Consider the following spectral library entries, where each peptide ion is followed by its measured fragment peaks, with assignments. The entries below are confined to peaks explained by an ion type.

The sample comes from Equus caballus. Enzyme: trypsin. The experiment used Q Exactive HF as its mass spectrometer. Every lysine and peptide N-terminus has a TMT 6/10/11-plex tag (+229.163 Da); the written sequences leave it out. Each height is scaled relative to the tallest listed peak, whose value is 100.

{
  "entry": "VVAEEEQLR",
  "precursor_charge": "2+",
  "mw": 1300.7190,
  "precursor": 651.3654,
  "ions": [[112.0871, 6, "imm. R-NH3"], [158.0923, 19, "y1-NH3+"], [175.1188, 58, "y1+"], [201.0868, 3, "int(AE)"], [230.1700, 100, "whole tag"], [240.0979, 5, "int(EQ-H2O)"], [241.0818, 6, "int(EE-H2O)"], [258.1086, 6, "int(EQ)"], [259.0919, 6, "int(EE)"], [271.1760, 8, "y2-NH3+"], [288.2028, 6, "y2+"], [301.2433, 36, "a1+"], [329.2382, 41, "b1+"], [330.1298, 3, "int(AEE)"], [369.1399, 3, "int(EEQ-H2O)"], [387.1521, 3, "int(EEQ)"], [399.2351, 4, "y3-NH3+"], [400.3126, 4, "a2+"], [416.2610, 17, "y3+"], [428.3068, 19, "b2+"], [429.1983, 3, "int(VAEE)"], [499.3437, 19, "b3+"], [545.3045, 17, "y4+"], [600.3912, 3, "a4+"], [628.3867, 26, "b4+"], [642.3585, 4, "prec-H2O++"], [674.3461, 15, "y5+"], [729.4347, 4, "a5+"], [757.4288, 32, "b5+"], [803.3907, 5, "y6+"], [858.4780, 4, "a6+"], [874.4256, 21, "y7+"], [886.4719, 24, "b6+"], [973.4946, 44, "y8+"], [986.5361, 3, "a7+"], [1014.5310, 13, "b7+"]]
}
Conf.: almost certain

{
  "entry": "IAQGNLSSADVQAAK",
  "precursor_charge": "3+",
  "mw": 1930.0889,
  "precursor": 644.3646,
  "ions": [[147.0764, 4, "int(SS-CO)"], [157.0609, 4, "int(SS-H2O)"], [159.0764, 10, "int(SA)"], [172.0716, 7, "int(GN)"], [172.1079, 4, "int(AQ-CO)"], [175.0712, 6, "int(SS)"], [183.1128, 7, "int(LS-H2O)"], [187.0712, 4, "int(AD)"], [187.1076, 13, "int(DV-CO)"], [200.1029, 4, "int(AQ)"], [200.1393, 15, "int(NL-CO)"], [201.1234, 4, "int(LS)"], [215.1027, 4, "int(DV)"], [224.1599, 3, "y2++"], [228.1344, 9, "int(NL)"], [230.1701, 72, "whole tag"], [274.1031, 17, "int(SAD)"], [286.1395, 5, "int(ADV)"], [315.2591, 11, "a1+"], [343.2540, 25, "b1+"], [361.1352, 12, "int(SSAD)"], [376.2754, 64, "y1+"], [414.2911, 25, "b2+"], [447.3125, 88, "y2+"], [457.2686, 5, "y7-H2O++"], [518.3497, 85, "y3+"], [542.3498, 32, "b3+"], [582.3435, 3, "b4-NH3+"], [599.3715, 19, "b4+"], [629.3806, 22, "y4-NH3+"], [646.4081, 53, "y4+"], [685.4186, 11, "a5+"], [713.4136, 100, "b5+"], [745.4764, 10, "y5+"], [798.5023, 11, "a6+"], [826.4981, 31, "b6+"], [860.5030, 12, "y6+"], [895.5181, 5, "b7-H2O+"], [913.5299, 18, "b7+"], [931.5408, 4, "y7+"], [982.5510, 6, "b8-H2O+"], [1000.5646, 6, "b8+"], [1071.5962, 4, "b9+"], [1186.6257, 36, "b10+"], [1285.6946, 3, "b11+"]]
}
Conf.: almost certain

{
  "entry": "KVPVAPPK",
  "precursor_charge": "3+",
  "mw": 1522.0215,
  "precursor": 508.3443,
  "ions": [[141.1021, 8, "int(AP-CO)"], [169.0972, 7, "int(AP)"], [169.1335, 11, "int(VP-CO)"], [197.1281, 9, "int(VP)"], [230.1700, 57, "whole tag"], [237.1675, 11, "y2++"], [268.1651, 6, "int(PVA)"], [285.6939, 26, "y3++"], [294.2173, 41, "b1++"], [343.7515, 75, "b2++"], [359.2483, 2, "y1-NH3+"], [376.2752, 72, "y1+"], [392.2771, 16, "b3++"], [441.8118, 56, "b4++"], [473.3281, 94, "y2+"], [477.3308, 37, "b5++"], [552.3699, 5, "y3-H2O+"], [559.4327, 7, "a1+"], [570.3807, 100, "y3+"], [587.4274, 33, "b1+"], [623.4055, 2, "y4-H2O+"], [641.4177, 36, "y4+"], [658.5007, 7, "a2+"], [686.4955, 22, "b2+"], [740.4853, 3, "y5+"], [783.5483, 3, "b3+"], [837.5382, 17, "y6+"], [854.6216, 10, "a4+"], [882.6164, 15, "b4+"], [925.6595, 6, "a5+"], [953.6528, 17, "b5+"]]
}
Conf.: almost certain

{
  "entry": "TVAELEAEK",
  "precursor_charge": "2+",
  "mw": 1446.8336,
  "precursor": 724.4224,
  "ions": [[201.0866, 4, "int(AE)"], [230.1700, 100, "whole tag"], [243.1339, 3, "int(EL)"], [300.1544, 3, "int(VAE)"], [303.2225, 19, "a1+"], [314.1696, 2, "int(AEL)"], [331.2174, 60, "b1+"], [358.2642, 2, "y1-H2O+"], [359.2492, 2, "y1-NH3+"], [376.2753, 52, "y1+"], [402.2911, 14, "a2+"], [412.2749, 6, "b2-H2O+"], [430.2859, 39, "b2+"], [473.3282, 3, "a3+"], [501.3232, 29, "b3+"], [505.3176, 20, "y2+"], [576.3549, 39, "y3+"], [602.3698, 11, "a4+"], [630.3652, 60, "b4+"], [687.3879, 4, "y4-H2O+"], [705.3978, 24, "y4+"], [715.4186, 9, "prec-H2O++"], [715.4573, 3, "a5+"], [743.4492, 28, "b5+"], [818.4813, 27, "y5+"], [844.4975, 7, "a6+"], [854.4876, 2, "b6-H2O+"], [872.4924, 38, "b6+"], [929.5143, 3, "y6-H2O+"], [943.5296, 15, "b7+"], [947.5247, 15, "y6+"], [1000.5499, 3, "y7-H2O+"], [1018.5612, 35, "y7+"], [1044.5752, 3, "a8+"], [1072.5730, 18, "b8+"], [1117.6304, 20, "y8+"]]
}
Conf.: almost certain